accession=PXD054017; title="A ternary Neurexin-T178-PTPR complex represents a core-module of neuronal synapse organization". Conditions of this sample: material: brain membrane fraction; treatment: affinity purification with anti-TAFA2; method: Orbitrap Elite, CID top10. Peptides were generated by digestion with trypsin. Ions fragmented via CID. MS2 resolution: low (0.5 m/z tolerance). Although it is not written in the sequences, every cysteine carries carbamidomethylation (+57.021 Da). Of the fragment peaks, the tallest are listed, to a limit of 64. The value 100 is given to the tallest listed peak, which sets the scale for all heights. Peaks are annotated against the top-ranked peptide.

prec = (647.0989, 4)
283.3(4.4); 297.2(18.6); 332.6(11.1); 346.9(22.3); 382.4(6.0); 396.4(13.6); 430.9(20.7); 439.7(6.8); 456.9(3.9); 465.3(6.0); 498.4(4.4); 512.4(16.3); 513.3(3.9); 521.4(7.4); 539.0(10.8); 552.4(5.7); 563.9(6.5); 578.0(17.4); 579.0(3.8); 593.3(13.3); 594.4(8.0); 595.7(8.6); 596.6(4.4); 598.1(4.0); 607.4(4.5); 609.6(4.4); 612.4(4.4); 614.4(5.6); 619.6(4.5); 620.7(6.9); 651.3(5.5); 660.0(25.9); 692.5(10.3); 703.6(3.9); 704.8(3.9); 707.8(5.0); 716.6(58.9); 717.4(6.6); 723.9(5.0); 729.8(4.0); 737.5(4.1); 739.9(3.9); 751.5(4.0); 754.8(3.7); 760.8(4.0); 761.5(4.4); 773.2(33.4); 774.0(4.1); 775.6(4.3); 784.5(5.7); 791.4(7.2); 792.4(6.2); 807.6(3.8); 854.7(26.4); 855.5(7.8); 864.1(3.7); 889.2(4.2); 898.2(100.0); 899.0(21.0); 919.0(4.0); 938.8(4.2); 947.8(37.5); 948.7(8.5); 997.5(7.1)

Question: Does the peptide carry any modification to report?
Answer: No modification to report.

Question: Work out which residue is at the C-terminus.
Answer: Lysine, i.e. K.

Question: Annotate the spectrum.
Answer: 595.7 y11++; 660.0 y12++ +Q; 716.6 y13++ +L; 773.2 y14++ +L; 898.2 y16++ +SY; 947.8 y17++ +V; 465.3 b4+; 593.3 b5+ +Q; 297.2 b5++; 692.5 b6+ +V; 346.9 b6++; 791.4 b7+ +V; 396.4 b7++; 578.0 b10++ +SYL; 430.9 y7++ or b8-H2O++; 854.7 y15++ or b16-H2O++

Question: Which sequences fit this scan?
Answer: RNHGQVVSYLLQSGADREILTTK
Certainty: very high, 99%
Next best: none

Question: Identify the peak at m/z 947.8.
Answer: Identity of m/z 947.8: y17++ - the last 17 residues (VSYLLQSGADREILTTK), charge 2+.